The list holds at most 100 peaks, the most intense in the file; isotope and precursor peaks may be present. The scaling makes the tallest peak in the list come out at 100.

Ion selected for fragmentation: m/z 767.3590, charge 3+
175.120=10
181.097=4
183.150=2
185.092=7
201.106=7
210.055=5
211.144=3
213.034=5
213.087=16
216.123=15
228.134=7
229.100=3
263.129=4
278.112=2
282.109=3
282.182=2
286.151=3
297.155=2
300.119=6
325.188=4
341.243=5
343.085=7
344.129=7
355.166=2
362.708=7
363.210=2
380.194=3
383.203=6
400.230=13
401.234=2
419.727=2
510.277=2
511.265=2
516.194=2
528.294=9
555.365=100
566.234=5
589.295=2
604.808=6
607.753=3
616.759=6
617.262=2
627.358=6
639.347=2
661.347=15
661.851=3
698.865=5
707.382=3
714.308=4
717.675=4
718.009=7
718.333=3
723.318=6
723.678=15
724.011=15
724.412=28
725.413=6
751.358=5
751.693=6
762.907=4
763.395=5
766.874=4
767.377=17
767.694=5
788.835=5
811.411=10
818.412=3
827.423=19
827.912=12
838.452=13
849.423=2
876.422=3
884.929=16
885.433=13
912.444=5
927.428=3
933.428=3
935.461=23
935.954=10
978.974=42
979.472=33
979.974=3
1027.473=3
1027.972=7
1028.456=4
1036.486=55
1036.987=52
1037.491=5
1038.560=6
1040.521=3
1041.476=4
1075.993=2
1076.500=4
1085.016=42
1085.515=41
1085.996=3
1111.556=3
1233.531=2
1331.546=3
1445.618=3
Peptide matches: {"MPDSTDEQSRDTVNPVQPQR": "99%"}
Modified residues: none
Calculated mass: 2299.0499 Da
Error: +2.3 ppm
Matched intensity: 65%
Backbone bonds with an ion: 15 of 19
Measured neutral mass: 2299.055 Da
Residues the ladder does not order: S9-D11, T12-V13, P18-Q19
Peak labels:
y1	175.120
internal PD-CO	185.092
a2	201.106
internal PD	213.087
internal VQ	228.134
b2	229.100
internal PDS-H2O	282.109
y2-NH3	286.151
internal PDS	300.119
internal PVQ	325.188
b3	344.129
y6^2+	362.708
y6^2+ M+1	363.210
y3-NH3	383.203
y3	400.230
y3 M+1	401.234
y7^2+	419.727
y4-H2O	510.277
y4-NH3	511.265
internal PDSTD	516.194
y4	528.294
y5	627.358
y12^2+	698.865
y6-NH3	707.382
y19^3+	723.678
y19^3+ M+1	724.011
y6	724.412
y6 M+1	725.413
y13^2+	762.907
b14^2+	788.835
y14-H2O^2+	818.412
y14^2+	827.423
y7	838.452
y15-NH3^2+	876.422
y15^2+	884.929
y15^2+ M+1	885.433
y16^2+	935.461
y16^2+ M+1	935.954
y17^2+	978.974
y17^2+ M+1	979.472
y17^2+ M+2	979.974
y18-H2O^2+	1027.473
y18-NH3^2+	1027.972
y18^2+	1036.486
y18^2+ M+1	1036.987
y18^2+ M+2	1037.491
y9	1038.560
y19-H2O^2+	1075.993
y19-NH3^2+	1076.500
y19^2+	1085.016
y19^2+ M+1	1085.515

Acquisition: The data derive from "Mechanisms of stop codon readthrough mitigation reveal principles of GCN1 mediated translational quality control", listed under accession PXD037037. The study's record names Caenorhabditis elegans and Homo sapiens. enzyme=trypsin. The fragmentation method was HCD, and the measurements were made on Q Exactive HF.